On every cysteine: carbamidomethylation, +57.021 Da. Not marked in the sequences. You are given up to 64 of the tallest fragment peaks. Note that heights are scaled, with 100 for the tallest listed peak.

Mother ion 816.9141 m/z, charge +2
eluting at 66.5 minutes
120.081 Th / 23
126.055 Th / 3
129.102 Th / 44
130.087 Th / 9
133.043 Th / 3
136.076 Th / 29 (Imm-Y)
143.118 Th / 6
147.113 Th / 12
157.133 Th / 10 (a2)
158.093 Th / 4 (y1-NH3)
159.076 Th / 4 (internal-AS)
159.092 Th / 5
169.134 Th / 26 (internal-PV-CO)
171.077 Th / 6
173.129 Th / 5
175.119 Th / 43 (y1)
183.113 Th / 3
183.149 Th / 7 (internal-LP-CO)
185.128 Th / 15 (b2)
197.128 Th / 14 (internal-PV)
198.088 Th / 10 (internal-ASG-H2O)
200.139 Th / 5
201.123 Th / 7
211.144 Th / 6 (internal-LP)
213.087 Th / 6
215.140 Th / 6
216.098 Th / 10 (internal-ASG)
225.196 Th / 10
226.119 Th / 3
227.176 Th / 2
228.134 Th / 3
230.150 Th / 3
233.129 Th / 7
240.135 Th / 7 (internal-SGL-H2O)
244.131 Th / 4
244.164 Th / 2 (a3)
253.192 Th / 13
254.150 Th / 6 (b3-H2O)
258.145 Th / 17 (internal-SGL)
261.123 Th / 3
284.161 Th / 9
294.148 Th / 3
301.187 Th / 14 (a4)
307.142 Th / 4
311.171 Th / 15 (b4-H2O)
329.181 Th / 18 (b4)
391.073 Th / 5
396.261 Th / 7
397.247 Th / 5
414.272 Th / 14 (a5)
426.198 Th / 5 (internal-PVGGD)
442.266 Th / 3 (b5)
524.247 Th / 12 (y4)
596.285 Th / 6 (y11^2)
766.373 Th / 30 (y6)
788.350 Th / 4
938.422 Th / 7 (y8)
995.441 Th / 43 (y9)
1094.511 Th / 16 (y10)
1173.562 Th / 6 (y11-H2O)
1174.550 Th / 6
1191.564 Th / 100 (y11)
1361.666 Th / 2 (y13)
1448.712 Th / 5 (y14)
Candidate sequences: {"LASGLPVGGDLEYADR": "99%"}
Elemental formula: C71H113N19O25; Monoisotopic mass: 1631.8155 Da; Explained intensity: 69%; Measured neutral mass: 1631.814 Da; Residues whose order the peaks leave open: L1-A2, G9-D10, L11-E12, Y13-D15

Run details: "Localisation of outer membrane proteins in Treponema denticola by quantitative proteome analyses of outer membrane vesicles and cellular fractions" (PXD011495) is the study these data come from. Sample source (organism): Treponema denticola ATCC 35405. Recorded for this sample: strain: ATCC 35405. Proteins were digested with trypsin. Mass spectrometer: Q Exactive.